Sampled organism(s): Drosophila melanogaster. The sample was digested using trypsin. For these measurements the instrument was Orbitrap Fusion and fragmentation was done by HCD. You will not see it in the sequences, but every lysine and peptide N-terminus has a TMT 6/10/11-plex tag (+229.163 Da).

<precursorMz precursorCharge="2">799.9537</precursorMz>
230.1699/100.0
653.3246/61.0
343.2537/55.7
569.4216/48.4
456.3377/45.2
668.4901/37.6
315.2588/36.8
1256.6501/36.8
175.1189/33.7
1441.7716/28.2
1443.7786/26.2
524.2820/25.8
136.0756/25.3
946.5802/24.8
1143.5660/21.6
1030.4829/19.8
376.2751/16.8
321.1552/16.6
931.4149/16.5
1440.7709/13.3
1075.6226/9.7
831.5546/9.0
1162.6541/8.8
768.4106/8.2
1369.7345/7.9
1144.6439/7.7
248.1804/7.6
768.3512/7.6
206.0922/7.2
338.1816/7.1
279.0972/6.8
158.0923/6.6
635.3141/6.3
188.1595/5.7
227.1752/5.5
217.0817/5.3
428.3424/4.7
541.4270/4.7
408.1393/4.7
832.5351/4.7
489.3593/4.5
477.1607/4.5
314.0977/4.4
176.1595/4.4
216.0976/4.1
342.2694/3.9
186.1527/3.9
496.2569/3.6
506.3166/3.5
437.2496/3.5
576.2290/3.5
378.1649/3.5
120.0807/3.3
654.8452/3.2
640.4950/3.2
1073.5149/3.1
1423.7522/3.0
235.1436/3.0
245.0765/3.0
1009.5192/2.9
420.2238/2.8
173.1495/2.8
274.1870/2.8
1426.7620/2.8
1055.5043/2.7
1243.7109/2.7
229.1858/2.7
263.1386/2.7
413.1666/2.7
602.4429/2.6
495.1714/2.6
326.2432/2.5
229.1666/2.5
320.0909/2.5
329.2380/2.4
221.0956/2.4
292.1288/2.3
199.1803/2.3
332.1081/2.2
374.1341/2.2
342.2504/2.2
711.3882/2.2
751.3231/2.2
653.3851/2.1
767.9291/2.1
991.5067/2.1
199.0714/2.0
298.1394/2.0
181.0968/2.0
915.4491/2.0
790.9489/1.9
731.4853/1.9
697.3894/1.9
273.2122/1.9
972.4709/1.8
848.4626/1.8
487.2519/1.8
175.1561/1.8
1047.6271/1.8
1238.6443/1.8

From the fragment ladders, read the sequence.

For precursor m/z 799.9537 and charge 2+: neutral mass 1597.893 Da.

With water plus a proton (19.018) as the starting point, the y ladder from the C-terminus reads:
y1 175.1189: +156.1011 = R
y2 338.1816: +163.0627 = Y
y3 437.2496: +99.0680 = V
y4 524.2820: +87.0324 = S
y5 653.3246: +129.0426 = E
y6 768.3512: +115.0266 = D
y7 931.4149: +163.0637 = Y
y8 1030.4829: +99.0680 = V
y9 1143.5660: +113.0831 = L/I
y10 1256.6501: +113.0841 = L/I
Intact peptide (MH+) less the final y ion: 342.25 = L/I with the terminal +229.16

b ladder, read from the N-terminal end, beginning with a proton (1.007):
b1 343.2537: +342.2464 = L/I with the terminal +229.16
b2 456.3377: +113.0840 = L/I
b3 569.4216: +113.0839 = L/I
b4 668.4901: +99.0685 = V
b5 831.5546: +163.0645 = Y
b6 946.5802: +115.0256 = D
b7 1075.6226: +129.0424 = E
b8 1162.6541: +87.0315 = S
Last b -> MH+ - H2O (whole peptide): 418.24 = an unread stretch

Result: ILLVYDESVYR, 1597.892 Da (calculated). Caveat: nothing in these steps tells L from I.

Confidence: very strong
Peak labels: intact tag 230.1699 | y5 653.3246 | b1 343.2537 | b3 569.4216 | b2 456.3377 | b4 668.4901 | a1 315.2588 | y10 1256.6501 | y1 175.1189 | y4 524.2820 | immonium Y 136.0756 | b6 946.5802 | y9 1143.5660 | y8 1030.4829 | y2-NH3 321.1552 | y7 931.4149 | b7 1075.6226 | b5 831.5546 | b8 1162.6541 | b8-H2O 1144.6439 | y6 768.3512 | y2 338.1816 | internal YD 279.0972 | y1-NH3 158.0923 | y5-H2O 635.3141 | internal LL 227.1752 | internal ES 217.0817 | a2 428.3424 | a3 541.4270 | internal YDE 408.1393 | internal DES-H2O 314.0977 | y3 437.2496 | internal VYD 378.1649 | a4 640.4950 | internal VY-CO 235.1436 | internal DE 245.0765 | y3-NH3 420.2238 | b9-H2O 1243.7109 | internal VY 263.1386 | internal YDES 495.1714 | internal LLV 326.2432 | internal LL-CO 199.1803 | internal DES 332.1081 | y6-NH3 751.3231 | internal ES-H2O 199.0714 | precursor-H2O++ 790.9489 | a7 1047.6271 | y10-H2O 1238.6443